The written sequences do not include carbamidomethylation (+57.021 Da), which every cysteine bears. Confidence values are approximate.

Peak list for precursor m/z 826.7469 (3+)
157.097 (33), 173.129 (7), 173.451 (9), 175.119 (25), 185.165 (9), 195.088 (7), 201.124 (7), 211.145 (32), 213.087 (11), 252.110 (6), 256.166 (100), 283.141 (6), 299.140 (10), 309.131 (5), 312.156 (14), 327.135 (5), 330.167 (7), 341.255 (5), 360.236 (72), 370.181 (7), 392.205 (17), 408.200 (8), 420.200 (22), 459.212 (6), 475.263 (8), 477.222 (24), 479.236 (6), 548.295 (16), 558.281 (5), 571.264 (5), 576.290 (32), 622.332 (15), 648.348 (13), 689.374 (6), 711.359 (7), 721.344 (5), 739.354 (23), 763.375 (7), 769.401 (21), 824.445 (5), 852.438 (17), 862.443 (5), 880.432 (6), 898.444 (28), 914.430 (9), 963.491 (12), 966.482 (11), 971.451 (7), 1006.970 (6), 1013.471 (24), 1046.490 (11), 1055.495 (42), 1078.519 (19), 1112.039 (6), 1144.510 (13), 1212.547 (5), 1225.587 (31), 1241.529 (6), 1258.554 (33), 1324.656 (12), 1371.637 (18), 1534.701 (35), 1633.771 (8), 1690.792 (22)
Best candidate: GVVLPAGGHGVYINMDEFFDGKR (0.99)
Modifications: none; Error: +1.1 ppm; Bonds covered: 19 of 22; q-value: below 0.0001; Source protein: Beta-eliminating lyase (tnaA, D5RF17); Protein positions: 417-439; Species: Fusobacterium nucleatum; Neutral mass: 2477.219 Da; Residues whose order the peaks leave open: G1-V2, G21-K22
Ion assignments: 175.119 -> y1; 360.236 -> y3; 475.263 -> y4; 622.332 -> y5; 769.401 -> y6; 898.444 -> y7; 1013.471 -> y8; 1144.510 -> y9; 1258.554 -> y10; 1371.637 -> y11; 1534.701 -> y12; 1633.771 -> y13; 1690.792 -> y14; 914.430 -> y15^2; 971.451 -> y17^2; 1006.970 -> y18^2; 1055.495 -> y19^2; 1112.039 -> y20^2; 157.097 -> b2; 256.166 -> b3; 880.432 -> y7-H2O; 1241.529 -> y10-NH3; 1046.490 -> y19-H2O^2; 195.088 -> internal GH; 211.145 -> internal LP; 252.110 -> internal GGH; 283.141 -> internal PAGG; 309.131 -> internal GGHG; 420.200 -> internal PAGGH; 477.222 -> internal PAGGHG

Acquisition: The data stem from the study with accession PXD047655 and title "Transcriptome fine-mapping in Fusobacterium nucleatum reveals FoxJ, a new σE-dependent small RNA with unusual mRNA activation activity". organism=Fusobacterium nucleatum subsp. nucleatum ATCC 23726. Experimental condition: strain: ATCC 23726; material: cells; genome: NZ_CP028109.1. Protease used: trypsin. The fragmentation method was HCD, and the measurements were made on Orbitrap Fusion.